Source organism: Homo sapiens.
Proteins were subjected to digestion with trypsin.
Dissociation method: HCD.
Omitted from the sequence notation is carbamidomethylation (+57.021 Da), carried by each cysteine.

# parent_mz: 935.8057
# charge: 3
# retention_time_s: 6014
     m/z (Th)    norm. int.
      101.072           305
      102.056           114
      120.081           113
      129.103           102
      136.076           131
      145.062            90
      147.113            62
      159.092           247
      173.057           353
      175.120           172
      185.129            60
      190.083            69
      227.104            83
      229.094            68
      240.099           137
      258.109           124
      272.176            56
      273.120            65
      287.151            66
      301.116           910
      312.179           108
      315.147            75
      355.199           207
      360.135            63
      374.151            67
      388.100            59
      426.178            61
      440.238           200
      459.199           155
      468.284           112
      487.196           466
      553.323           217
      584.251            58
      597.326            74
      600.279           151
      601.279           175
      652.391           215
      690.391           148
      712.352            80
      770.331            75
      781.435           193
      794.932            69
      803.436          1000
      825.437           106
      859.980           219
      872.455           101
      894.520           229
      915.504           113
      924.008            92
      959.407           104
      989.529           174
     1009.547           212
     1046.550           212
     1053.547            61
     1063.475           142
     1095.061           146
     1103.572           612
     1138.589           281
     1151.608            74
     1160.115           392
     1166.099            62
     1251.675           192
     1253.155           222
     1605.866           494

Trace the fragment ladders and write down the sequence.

Precursor m/z 935.8057 at 3+ works out to 2804.395 Da neutral mass.

y series read C-terminus first; origin at water plus a proton (19.018):
y1 175.120: +156.102 = R
y2 312.179: +137.059 = H
y3 440.238: +128.059 = Q
y4 553.323: +113.085 = L/I
y5 652.391: +99.068 = V
y6 781.435: +129.044 = E
y7 894.520: +113.085 = L/I
y8 1009.547: +115.027 = D
y9 1138.589: +129.042 = E
y10 1251.675: +113.086 = L/I
y? 1605.866: +354.191 = a gap (residues unknown)
From the last y ion to the whole peptide (MH+): 1199.54 = a gap (residues unknown)

b ladder, read from the N-terminal end, beginning with a proton (1.007):
b? 173.057: +172.050 = tentatively D + G, order unknown
b? 301.116: +128.059 = Q
b? 487.196: +186.080 = W
b? 600.279: +113.083 = L/I
b? 959.407: +359.128 = a gap (residues unknown)

Across the two ladders, b 959.407 to the complement of y 1605.866: 241.14 = tentatively L/I + Q, order unknown

These steps get as far as [172.050 Da]QWL[359.128 Da][241.14 Da][354.191 Da]LEDLEVLQHR, leaving the gaps open. Any L could be I.

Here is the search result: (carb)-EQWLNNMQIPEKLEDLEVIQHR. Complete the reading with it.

The gap of 172.050 is (carb)-E, calculated 172.048.
The gap of 359.128 is NNM, calculated 359.126.
The gap of 241.14 is QI, calculated 241.143.
The gap of 354.191 is PEK, calculated 354.190.
Calculated mass 2804.392 Da; observed 2804.395 Da.

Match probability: 99%
Peak assignments: Q immonium (101.07), E immonium (102.06), a1 (145.06), W immonium (159.09), b1 (173.06), y1 (175.12), int(PE) (227.10), int(NN) (229.09), a2 (273.12), int(QW-CO) (287.15), b2 (301.12), y2 (312.18), int(QW) (315.15), int(PEK) (355.20), int(NNM) (360.14), int(NMQ) (374.15), y3 (440.24), a3 (459.20), int(IPEK) (468.28), b3 (487.20), y4 (553.32), int(PEKLE) (597.33), b4 (600.28), y5 (652.39), y11++ (690.39), int(PEKLED) (712.35), y6 (781.44), y13++ (803.44), y14++ (859.98), y7 (894.52), y15-NH3++ (915.50), y15++ (924.01), b7 (959.41), y16++ (989.53), y8 (1009.55), y17++ (1046.55), y18-NH3++ (1095.06), y18++ (1103.57), y9 (1138.59), y19-NH3++ (1151.61), y19++ (1160.12), y10 (1251.68), y20++ (1253.16), y13 (1605.87)